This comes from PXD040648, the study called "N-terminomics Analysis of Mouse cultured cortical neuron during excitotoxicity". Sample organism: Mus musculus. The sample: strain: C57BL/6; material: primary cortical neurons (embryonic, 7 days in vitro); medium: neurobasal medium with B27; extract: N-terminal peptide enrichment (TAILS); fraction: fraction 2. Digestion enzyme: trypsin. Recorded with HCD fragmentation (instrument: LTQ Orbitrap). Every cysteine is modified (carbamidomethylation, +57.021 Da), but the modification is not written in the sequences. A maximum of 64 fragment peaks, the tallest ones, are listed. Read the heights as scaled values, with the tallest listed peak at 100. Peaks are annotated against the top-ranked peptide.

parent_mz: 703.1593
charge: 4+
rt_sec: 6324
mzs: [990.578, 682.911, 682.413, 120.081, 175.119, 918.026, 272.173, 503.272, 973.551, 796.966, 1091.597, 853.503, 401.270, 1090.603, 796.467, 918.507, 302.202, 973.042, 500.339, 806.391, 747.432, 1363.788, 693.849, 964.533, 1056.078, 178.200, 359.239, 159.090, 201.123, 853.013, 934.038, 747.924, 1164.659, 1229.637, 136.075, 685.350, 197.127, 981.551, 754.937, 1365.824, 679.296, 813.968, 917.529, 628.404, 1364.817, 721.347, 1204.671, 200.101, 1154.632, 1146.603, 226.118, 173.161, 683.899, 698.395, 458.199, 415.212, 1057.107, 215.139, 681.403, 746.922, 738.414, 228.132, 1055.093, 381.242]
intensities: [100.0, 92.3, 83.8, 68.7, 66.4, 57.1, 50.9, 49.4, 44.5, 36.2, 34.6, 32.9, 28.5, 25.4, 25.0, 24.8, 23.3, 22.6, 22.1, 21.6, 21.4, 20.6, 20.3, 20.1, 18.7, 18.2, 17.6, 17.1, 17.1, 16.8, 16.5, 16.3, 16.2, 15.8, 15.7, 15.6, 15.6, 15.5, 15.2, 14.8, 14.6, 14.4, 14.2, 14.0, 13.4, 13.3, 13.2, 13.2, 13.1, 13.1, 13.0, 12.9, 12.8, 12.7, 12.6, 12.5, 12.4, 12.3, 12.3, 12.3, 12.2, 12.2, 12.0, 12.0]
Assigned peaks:
- 175.119: y1 +R
- 1363.788: y11
- 682.413: y11 2+
- 746.922: y12 2+ +E
- 796.467: y13 2+ +V
- 853.013: y14 2+ +L
- 917.529: y15 2+ +E
- 981.551: y16 2+ +Q
- 1055.093: y17 2+ +F
- 1090.603: y18 2+ +A
- 1154.632: y19 2+ +Q
- 685.350: y6-H2O
- 738.414: y12-NH3 2+
- 973.042: y16-NH3 2+
- 120.081: immonium F
- 682.911: y11 2+ iso1
- 796.966: y13 2+ iso1
- 973.551: y16-NH3 2+ iso1
Candidate peptides:
* (me2+4)-GLTVVQAFQELVEPK(me2+4)K(me2+4)QDAESLQR (40%)
Neutral mass: 2808.608 Da